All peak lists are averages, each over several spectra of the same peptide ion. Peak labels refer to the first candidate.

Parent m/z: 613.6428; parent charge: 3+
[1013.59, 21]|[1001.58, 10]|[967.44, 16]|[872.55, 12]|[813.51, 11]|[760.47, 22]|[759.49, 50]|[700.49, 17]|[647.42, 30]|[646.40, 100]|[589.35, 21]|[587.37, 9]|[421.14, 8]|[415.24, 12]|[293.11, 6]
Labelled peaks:
* 589.35 = y7
* 646.40 = y8
* 647.42 = y8 iso1
* 759.49 = y9
* 760.47 = y9 iso1
* 872.55 = y10
* 967.44 = b9
* 1001.58 = y11
Assignment: GYALAAMC[+57.0215]EILGGALSGGK
Confidence: 90%
Theoretical neutral mass: 1837.9066 Da
Share of listed intensity explained: 76%
Protein match: Hydroxycarboxylate dehydrogenase B (hcxB, P30178)
Species: Escherichia coli
Residues whose order the peaks leave open: G1-C8, G13-K19

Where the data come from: organism=Escherichia coli. Fragmentation used: HCD. Low-resolution MS/MS; allow 0.5 m/z on fragment masses.